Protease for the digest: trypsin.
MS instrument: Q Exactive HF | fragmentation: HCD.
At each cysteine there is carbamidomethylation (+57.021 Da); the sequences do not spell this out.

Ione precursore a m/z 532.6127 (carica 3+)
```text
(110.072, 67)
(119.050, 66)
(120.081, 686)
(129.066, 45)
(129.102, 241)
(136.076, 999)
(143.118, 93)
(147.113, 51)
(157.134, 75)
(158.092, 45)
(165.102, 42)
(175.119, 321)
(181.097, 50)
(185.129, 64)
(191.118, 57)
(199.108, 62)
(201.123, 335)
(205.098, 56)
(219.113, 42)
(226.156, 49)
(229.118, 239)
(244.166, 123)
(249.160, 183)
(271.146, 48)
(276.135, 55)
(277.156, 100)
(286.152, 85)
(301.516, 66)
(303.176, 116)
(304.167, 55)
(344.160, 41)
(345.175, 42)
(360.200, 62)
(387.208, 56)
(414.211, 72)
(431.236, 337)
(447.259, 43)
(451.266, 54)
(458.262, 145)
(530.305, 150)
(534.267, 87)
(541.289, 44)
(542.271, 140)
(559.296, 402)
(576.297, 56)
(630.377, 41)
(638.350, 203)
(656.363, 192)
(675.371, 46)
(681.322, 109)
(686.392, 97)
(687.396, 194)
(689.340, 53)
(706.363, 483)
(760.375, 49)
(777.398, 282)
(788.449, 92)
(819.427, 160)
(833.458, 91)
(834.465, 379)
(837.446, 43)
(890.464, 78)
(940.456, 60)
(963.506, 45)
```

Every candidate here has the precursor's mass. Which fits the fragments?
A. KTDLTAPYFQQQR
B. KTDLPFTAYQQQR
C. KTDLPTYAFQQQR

Pick C, KTDLPTYAFQQQR.

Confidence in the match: confident
Peak labels: 120.081 [imm F] | 136.076 [imm Y] | 158.092 [y(1)-NH3] | 175.119 [y(1)] | 181.097 [int(PT-H2O)] | 191.118 [int(AF-CO)] | 199.108 [int(PT)] | 201.123 [int(DL-CO)] | 219.113 [int(AF)] | 229.118 [int(DL)] | 276.135 [int(FQ)] | 286.152 [y(2)-NH3] | 303.176 [y(2)] | 345.175 [b(3)] | 414.211 [y(3)-NH3] | 431.236 [y(3)] | 458.262 [b(4)] | 542.271 [y(4)-NH3] | 559.296 [y(4)] | 638.350 [b(6)-H2O] | 656.363 [b(6)] | 689.340 [y(5)-NH3] | 706.363 [y(5)] | 760.375 [y(6)-NH3] | 777.398 [y(6)] | 819.427 [b(7)] | 890.464 [b(8)] | 940.456 [y(7)]
Likely interfering peptide: LYLVETAQK/2 at m/z 532.80, with 147.113 [y(1)] | 277.156 [b(2)] | 447.259 [y(4)] | 576.297 [y(5)] | 675.371 [y(6)] | 788.449 [y(7)]